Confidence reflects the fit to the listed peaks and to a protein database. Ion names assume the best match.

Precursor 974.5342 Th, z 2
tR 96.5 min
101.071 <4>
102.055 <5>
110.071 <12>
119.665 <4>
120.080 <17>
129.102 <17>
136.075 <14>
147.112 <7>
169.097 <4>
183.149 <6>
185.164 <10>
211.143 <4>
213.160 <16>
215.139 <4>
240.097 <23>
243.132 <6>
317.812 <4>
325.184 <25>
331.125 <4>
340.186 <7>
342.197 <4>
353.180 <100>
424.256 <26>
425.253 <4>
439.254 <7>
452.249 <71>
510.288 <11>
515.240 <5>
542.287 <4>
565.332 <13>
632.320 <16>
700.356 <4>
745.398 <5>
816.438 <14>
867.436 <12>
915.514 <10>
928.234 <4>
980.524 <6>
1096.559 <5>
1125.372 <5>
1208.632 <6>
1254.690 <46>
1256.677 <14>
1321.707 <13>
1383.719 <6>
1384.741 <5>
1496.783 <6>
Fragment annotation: 101.07 -> Q immonium, 102.06 -> E immonium, 129.10 -> y1-H2O, 147.11 -> y1, 183.15 -> int PI-CO, 185.16 -> int IV-CO, 211.14 -> int PI, 213.16 -> int IV, 215.14 -> int LE-CO, 240.10 -> b2, 243.13 -> int LE, 325.18 -> a3, 340.19 -> int LEP, 353.18 -> b3, 424.26 -> a4, 439.25 -> int VLEP, 452.25 -> b4, 510.29 -> int PIEVA, 565.33 -> b5, 632.32 -> y5, 745.40 -> y6, 816.44 -> y7, 915.51 -> y8, 1254.69 -> y11, 1383.72 -> y12
Candidate sequences:
  (pyro)-QQIVLEPIEVAIEDIQK, 99%
Modified residues: cyclisation to pyroglutamate on the N-terminus
Intensity explained: 75%
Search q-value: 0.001
Order not fixed by the main ion series: Q1-Q2, P7-E9, E13-Q16

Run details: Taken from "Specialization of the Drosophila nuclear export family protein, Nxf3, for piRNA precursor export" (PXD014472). The sample was sourced from Drosophila melanogaster. The study asks how piRNA precursors from dual-strand clusters in Drosophila ovaries are exported from the nucleus, and identifies Bootlegger and Nxf3 as required factors. Nxf3 was immunoprecipitated from wild-type ovaries and its co-purifying proteins were identified by mass spectrometry. Sample conditions: strain: w1118; material: ovary; genotype: wild type (control); time: 3-5 days old; treatment: Nxf3 immunoprecipitation; extract: anti-Nxf3 immunoprecipitate, on-bead trypsin digest. Protease used: trypsin. Precursors were fragmented using HCD; instrument: Q Exactive HF.